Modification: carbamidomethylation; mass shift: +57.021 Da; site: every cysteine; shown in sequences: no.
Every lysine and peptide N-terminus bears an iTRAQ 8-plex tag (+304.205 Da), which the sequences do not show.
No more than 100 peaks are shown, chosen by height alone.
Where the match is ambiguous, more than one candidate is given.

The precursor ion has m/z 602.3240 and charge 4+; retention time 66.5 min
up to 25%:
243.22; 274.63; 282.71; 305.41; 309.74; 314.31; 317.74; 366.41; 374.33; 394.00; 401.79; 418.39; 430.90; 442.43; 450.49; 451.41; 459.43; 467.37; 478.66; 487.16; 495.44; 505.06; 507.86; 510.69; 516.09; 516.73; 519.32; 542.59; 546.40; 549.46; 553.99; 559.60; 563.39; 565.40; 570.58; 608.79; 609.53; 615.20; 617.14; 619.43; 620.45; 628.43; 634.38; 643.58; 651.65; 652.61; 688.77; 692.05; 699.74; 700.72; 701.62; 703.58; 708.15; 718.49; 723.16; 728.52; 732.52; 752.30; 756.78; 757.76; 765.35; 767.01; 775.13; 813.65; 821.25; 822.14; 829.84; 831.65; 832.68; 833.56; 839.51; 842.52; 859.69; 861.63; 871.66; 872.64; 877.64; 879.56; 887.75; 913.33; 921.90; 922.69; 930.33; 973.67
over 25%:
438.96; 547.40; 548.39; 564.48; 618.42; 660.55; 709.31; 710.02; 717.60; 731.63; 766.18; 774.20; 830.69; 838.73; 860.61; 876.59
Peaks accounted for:
- y1, 451.41
- y2, 564.48
- y4 2+, 401.79
- y8 2+, 660.55
- y9 2+, 717.60
- y10 2+, 774.20
- y11 2+, 838.73
- b1, 418.39
- b2, 547.40
- b3, 618.42
- b4, 731.63
- b5, 860.61
- b6, 973.67
- b12 2+, 871.66
- y2-H2O, 546.40
- a4, 703.58
- y2 M+1, 565.40
- b3 M+1, 619.43
- b4 M+1, 732.52
- b5 M+1, 861.63
Peptide call: LEALELNECIDHTP[Oxidation]K [tentative]; LEALELNECIDH[Oxidation]TPK [speculative]
The doubt is over which residue is modified.
Measured neutral mass: 2405.267 Da

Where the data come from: Material from Rattus rattus was analysed. Experimental condition: material: INS-1E insulinoma cells; strain: INS-1E. Peptides were generated by digestion with trypsin. The measurements used LTQ Orbitrap Velos as the mass spectrometer and CID for fragmentation. Expect fragment mass errors of up to 0.5 m/z.